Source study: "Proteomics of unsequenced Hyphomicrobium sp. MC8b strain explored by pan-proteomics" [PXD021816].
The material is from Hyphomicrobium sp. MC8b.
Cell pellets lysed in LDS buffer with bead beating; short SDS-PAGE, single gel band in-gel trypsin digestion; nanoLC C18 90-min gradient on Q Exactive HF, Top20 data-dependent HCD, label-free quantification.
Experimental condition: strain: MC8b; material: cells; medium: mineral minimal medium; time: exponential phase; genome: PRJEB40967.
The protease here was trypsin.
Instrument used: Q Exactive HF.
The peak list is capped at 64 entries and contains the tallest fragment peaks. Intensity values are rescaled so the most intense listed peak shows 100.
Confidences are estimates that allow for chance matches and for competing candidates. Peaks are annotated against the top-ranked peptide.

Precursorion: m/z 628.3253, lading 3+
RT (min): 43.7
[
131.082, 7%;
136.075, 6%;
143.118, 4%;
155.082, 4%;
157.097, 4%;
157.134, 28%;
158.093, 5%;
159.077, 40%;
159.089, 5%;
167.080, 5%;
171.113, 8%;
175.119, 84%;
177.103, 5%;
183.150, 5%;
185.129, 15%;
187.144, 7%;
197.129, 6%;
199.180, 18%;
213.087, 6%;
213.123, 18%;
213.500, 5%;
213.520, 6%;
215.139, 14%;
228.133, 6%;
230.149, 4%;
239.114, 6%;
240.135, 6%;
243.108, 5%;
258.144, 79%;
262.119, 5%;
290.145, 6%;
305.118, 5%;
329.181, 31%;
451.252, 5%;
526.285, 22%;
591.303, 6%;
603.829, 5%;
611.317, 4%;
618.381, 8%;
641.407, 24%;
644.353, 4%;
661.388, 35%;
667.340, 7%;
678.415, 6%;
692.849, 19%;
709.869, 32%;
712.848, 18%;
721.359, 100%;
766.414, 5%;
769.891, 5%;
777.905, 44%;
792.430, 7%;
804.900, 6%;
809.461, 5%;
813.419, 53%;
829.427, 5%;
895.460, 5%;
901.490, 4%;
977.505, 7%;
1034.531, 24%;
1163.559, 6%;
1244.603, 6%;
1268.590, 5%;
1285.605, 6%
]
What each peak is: 131.082 -> a2; 143.118 -> int VA-CO; 157.097 -> int GV; 157.134 -> int AI-CO; 158.093 -> y1-NH3; 159.077 -> b2; 171.113 -> int VA; 175.119 -> y1; 185.129 -> int AI; 228.133 -> int GVA; 230.149 -> a3; 240.135 -> b3-H2O; 243.108 -> int GGQ; 258.144 -> b3; 262.119 -> int GGF; 329.181 -> b4; 451.252 -> y3-NH3; 526.285 -> y9^2; 661.388 -> y5-NH3; 678.415 -> y5; 692.849 -> y12^2; 712.848 -> y13-NH3^2; 721.359 -> y13^2; 777.905 -> y14^2; 792.430 -> y6-NH3; 804.900 -> y15-NH3^2; 809.461 -> y6; 813.419 -> y15^2; 977.505 -> y8-NH3; 1034.531 -> y9-NH3
Peptide call: TGVAIGGFEGGQMPLHRR, 90%
Precursor mass error: -4.8 ppm; Explained intensity: 72%; Neutral mass: 1881.954 Da; Order not fixed by the main ion series: T1-G2, G7-E9, G10-Q12, P14-R17